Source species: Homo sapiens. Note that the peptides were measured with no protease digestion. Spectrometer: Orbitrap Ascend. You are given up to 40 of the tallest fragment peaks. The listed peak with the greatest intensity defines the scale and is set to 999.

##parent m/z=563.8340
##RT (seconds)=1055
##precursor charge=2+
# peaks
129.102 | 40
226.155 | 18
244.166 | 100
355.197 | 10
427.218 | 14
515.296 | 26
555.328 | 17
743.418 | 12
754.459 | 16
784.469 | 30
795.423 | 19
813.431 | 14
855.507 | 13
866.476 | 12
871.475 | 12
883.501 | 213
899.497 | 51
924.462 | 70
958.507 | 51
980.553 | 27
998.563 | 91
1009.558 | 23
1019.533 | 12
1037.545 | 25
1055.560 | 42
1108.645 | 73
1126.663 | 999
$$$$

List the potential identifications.
KVDGRVVEPK, confident, 99%

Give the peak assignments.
{"y(2) +PK": 244.17, "y(7)": 784.47, "y(8) +D": 899.50, "y(9) +V": 998.56, "b(7)": 754.46, "b(8) +E": 883.50, "b(9) +P": 980.55, "y(1)-H2O": 129.10, "y(2)-H2O": 226.16, "y(3)-H2O": 355.20, "b(8)-NH3": 866.48, "a(8)": 855.51, "p": 1126.66}

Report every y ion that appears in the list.
y2, y7, y8 and y9.

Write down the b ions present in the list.
b7, b8 and b9.